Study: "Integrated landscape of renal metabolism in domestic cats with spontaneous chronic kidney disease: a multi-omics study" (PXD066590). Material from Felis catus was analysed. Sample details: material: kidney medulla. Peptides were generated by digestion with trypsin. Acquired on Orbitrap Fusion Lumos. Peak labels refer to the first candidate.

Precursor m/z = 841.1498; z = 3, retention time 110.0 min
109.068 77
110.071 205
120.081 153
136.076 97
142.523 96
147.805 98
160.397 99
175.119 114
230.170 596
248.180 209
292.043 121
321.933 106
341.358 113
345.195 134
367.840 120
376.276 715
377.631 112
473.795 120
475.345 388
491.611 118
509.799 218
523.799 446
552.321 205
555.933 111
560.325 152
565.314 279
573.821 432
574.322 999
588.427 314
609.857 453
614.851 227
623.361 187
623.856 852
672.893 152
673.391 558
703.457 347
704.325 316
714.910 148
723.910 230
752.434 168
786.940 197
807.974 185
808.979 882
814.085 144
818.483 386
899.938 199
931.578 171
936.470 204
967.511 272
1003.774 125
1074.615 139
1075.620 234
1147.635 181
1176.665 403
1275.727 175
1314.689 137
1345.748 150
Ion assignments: 376.276: y1 | 475.345: y2 | 588.427: y3 | 703.457: y4 | 818.483: y5 | 509.799: y7(2+) | 1075.620: y8 | 1176.665: y9 | 1275.727: y10 | 523.799: b5(2+) | 1147.635: b6 | 574.322: b6(2+) | 623.856: b7(2+) | 673.391: b8(2+) | 723.910: b9(2+) | 967.511: b14(2+) | 565.314: b6-18(2+) | 614.851: b7-18(2+) | 714.910: b9-18(2+) | 786.940: b11-18(2+) | 230.170: intact tag
Suggested sequence: [+229.1629]-K[+229.1629]ENSETVVTGSLDDLVK[+229.1629] (confident, 99%)
Modifications: a TMT 6/10/11-plex tag on the N-terminus, a TMT 6/10/11-plex tag on K1 and a TMT 6/10/11-plex tag on K17 | Chemical formula: C101[13C]12H192N23[15N]3O37 | Calculated mass: 2520.4255 Da | Protein's organism: Felis catus | Precursor neutral mass: 2520.428 Da | Order not shown by the fragments: K1-E5, S11-L12